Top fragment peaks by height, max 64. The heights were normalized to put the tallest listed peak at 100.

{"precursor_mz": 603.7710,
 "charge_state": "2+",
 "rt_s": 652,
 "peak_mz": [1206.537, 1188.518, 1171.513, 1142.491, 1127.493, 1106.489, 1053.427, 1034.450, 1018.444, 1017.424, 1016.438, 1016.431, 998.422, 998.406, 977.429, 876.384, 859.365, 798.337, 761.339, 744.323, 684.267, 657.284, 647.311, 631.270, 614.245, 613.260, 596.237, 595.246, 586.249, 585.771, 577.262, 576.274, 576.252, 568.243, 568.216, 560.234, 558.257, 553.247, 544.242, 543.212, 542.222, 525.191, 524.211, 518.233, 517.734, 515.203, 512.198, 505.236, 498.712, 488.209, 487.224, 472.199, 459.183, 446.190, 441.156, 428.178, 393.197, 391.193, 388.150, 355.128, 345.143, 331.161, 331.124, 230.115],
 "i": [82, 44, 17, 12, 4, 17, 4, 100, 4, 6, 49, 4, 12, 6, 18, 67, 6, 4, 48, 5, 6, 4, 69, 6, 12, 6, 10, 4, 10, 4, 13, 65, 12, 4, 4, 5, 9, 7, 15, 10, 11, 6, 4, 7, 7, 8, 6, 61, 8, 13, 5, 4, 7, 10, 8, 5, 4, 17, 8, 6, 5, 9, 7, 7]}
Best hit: TAGTN(deam)NAANTDR
Assignment confidence: 98%
Modifications: deamidation on N5
Formula: C45H75N17O22
Error: +0.2 ppm
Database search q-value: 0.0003
Taxon: Caulobacter vibrioides
Precursor neutral mass: 1205.527 Da
Stretches of unproven order: T10-R12
Fragment ions: 230.115 = b3, 331.124 = int(TN(deam)N), 331.161 = b4, 345.143 = int(AGTN(deam)), 388.150 = int(GTN(deam)N), 391.193 = y3, 428.178 = b5-H2O, 446.190 = b5, 487.224 = y4-H2O, 488.209 = y4-NH3, 505.236 = y4, 517.734 = y10++, 518.233 = y10++ isotope, 542.222 = b6-H2O, 543.212 = b6-NH3, 544.242 = y11-H2O++, 553.247 = y11++, 558.257 = y5-H2O, 560.234 = b6, 576.274 = y5, 613.260 = b7-H2O, 614.245 = b7-NH3, 631.270 = b7, 647.311 = y6, 744.323 = y7-NH3, 798.337 = b9-H2O, 859.365 = y8-NH3, 876.384 = y8, 977.429 = y9, 1016.438 = y10-H2O, 1017.424 = y10-NH3, 1034.450 = y10, 1206.537 = precursor

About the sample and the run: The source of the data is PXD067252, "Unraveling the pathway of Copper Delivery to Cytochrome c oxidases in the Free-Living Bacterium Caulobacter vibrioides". Sample origin: Caulobacter vibrioides NA1000. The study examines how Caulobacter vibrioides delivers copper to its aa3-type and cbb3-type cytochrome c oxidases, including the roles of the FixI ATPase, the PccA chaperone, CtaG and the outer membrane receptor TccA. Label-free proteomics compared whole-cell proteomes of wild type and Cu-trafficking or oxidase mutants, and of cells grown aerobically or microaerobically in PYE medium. The sample: strain: NA1000; material: whole cells. The protein sample was treated with trypsin for digestion. Mass spectrometer used: timsTOF Pro.